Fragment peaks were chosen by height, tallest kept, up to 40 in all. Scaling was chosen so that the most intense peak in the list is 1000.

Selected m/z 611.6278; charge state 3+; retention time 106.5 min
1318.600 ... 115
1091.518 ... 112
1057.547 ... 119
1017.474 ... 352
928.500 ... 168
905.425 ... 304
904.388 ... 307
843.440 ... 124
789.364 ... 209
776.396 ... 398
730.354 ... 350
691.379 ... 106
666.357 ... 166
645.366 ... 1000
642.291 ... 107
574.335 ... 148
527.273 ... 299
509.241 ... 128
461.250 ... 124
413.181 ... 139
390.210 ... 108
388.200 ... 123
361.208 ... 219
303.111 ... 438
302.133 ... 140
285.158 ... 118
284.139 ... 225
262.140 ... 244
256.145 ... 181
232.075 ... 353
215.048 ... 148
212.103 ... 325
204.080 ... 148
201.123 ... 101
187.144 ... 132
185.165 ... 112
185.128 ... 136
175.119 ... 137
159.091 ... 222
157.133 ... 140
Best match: AC[Carbamidomethyl]AIVDSVLDFDHASGR - 90%
Mods: carbamidomethylation on C2 | Chemical formula: C77H121N23O27S | Precursor error: +5.1 ppm | Intensity explained: 33% | Backbone bonds with an ion: 10 of 16 | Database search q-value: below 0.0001 | Protein: Metallo-beta-lactamase family protein (SPO1030, Q5LUM3) | Residues: 45-61 | Order not fixed by the main ion series: A1-C2, I4-V5, D6-V8, A14-G16
Labelled peaks: y1 = 175.12 | a2 = 204.08 | b2 = 232.08 | int VDS = 302.13 | b3 = 303.11 | y4 = 390.21 | y9^2 = 509.24 | y5 = 527.27 | y6 = 642.29 | y7 = 789.36 | y8 = 904.39 | y9 = 1017.47 | y12 = 1318.60
Likely interfering peptide: KGQFLAPWEMGNIVDK [z=3] - y2 = 262.14 | y3 = 361.21 | b4 = 461.25 | b5 = 574.34 | y7 = 776.40 | b8 = 928.50 | b9 = 1057.55 | y9 = 1091.52

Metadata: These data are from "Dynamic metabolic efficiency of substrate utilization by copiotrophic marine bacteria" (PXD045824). The study covers Alteromonas macleodii and Ruegeria pomeroyi DSS-3. Experimental condition: strain: DSS-3; material: cells; medium: glucose + acetate. Proteins were digested with trypsin. Instrument for these spectra: Orbitrap Fusion.